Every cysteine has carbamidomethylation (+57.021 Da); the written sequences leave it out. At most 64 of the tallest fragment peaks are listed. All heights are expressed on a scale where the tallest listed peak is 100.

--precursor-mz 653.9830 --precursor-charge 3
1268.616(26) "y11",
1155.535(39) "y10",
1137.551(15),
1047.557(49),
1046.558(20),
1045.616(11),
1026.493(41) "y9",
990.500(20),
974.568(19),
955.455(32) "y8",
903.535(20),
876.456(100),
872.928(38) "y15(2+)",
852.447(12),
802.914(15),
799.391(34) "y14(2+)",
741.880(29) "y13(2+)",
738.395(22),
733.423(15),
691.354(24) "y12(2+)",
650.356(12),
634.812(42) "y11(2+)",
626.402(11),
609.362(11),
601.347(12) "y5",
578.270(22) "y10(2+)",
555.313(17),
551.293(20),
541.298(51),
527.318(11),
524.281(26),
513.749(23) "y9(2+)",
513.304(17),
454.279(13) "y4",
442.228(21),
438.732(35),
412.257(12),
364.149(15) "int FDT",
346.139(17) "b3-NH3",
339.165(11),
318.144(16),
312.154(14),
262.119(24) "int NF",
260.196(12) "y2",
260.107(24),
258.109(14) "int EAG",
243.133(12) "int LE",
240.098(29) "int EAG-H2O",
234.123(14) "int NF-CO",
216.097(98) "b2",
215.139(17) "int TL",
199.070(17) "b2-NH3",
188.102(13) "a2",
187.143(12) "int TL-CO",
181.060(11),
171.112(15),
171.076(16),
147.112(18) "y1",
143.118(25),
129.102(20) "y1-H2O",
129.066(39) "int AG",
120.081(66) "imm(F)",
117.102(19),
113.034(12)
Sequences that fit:
* TNFDTLLEAGCHFGHLK: 0.99
Chemical formula: C87H130N24O26S
Error: -1.9 ppm
Intensity explained: 53%
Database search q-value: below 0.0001
Precursor neutral mass: 1958.927 Da
Order not fixed by the main ion series: T1-N2, G10-H12, G14-H15
Likely co-fragmented peptide: GIFNPEVAASFR, charge 2, m/z 654.34; its peaks: b2 171.112, y5 551.293, y6 650.356, y8 876.456, y9 990.500

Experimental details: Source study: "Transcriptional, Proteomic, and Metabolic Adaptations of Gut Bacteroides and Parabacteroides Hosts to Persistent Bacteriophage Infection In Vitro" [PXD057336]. The peptides come from proteins digested with trypsin. Recorded with HCD fragmentation (instrument: Orbitrap Exploris 480).